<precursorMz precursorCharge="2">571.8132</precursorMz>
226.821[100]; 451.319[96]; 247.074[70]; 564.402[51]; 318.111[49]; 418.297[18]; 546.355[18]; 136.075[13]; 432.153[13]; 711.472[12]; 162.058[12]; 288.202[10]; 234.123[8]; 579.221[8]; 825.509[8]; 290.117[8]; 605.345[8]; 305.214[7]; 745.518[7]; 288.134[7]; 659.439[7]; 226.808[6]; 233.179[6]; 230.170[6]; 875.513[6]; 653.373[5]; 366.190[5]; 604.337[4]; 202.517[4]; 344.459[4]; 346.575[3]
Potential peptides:
1. [Acetyl]-M[Oxidation]AGFNIK[TMTpro] - 0.90
Calculated mass: 1141.6126 Da | Error: -0.7 ppm | Matched intensity: 41% | Bonds covered: 3 of 6 | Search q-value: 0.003 | Residues whose order the peaks leave open: M1-G3, F4-N5
Fragment matches: 451.32 is y1; 564.40 is y2; 825.51 is y4; 318.11 is b3; 579.22 is b5; 162.06 is a1; 290.12 is a3; 305.21 is cleaved tag

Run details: The protease used was trypsin. Run on Orbitrap Fusion Lumos.